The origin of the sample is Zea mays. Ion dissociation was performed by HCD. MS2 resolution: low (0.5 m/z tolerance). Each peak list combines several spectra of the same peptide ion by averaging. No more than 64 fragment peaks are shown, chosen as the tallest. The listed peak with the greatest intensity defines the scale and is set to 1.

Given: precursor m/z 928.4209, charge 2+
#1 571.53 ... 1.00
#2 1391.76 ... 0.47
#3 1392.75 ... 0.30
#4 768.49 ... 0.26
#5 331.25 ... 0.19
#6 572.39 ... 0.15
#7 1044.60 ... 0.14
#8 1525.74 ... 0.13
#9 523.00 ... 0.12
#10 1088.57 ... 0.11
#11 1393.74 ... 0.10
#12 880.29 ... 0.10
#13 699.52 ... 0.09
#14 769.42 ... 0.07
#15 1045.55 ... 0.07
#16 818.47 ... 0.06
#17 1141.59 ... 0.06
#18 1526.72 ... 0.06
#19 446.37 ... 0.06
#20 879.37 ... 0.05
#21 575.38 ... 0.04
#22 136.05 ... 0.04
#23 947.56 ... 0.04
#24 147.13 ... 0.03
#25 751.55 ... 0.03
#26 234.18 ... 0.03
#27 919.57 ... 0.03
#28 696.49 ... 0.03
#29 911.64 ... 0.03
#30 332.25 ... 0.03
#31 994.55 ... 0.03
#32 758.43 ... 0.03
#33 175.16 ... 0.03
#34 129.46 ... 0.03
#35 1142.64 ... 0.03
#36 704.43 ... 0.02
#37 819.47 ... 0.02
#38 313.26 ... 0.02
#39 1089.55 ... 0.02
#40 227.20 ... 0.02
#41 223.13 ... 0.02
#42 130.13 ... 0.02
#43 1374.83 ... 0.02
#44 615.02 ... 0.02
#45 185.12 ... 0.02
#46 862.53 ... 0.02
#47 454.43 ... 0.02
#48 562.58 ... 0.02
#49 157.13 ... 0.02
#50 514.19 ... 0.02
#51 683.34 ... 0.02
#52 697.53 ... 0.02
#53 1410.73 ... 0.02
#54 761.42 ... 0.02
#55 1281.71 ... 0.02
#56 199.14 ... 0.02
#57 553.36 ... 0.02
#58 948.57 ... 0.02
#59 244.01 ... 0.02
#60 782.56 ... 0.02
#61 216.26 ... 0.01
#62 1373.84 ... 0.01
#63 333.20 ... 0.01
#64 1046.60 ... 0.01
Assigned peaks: y1 (147.13), y2 (234.18), y3 (331.25), y4 (446.37), y5 (575.38), y6 (704.43), y7 (761.42), y10 (1088.57), b6 (768.49), b8 (994.55), b11 (1281.71), b12 (1410.73), b13 (1525.74), y1-17 (130.13), y3-18 (313.26), b6-17 (751.55), precursor-18^2 (919.57), immonium Y (136.05), b6 M+1 (769.42), y10 M+1 (1089.55), b13 M+1 (1526.72)
Best hit: RAVYYDPETGEEDPSK (confidence 0.99)
Formula: C80H118N20O31; Monoisotopic mass: 1854.8272 Da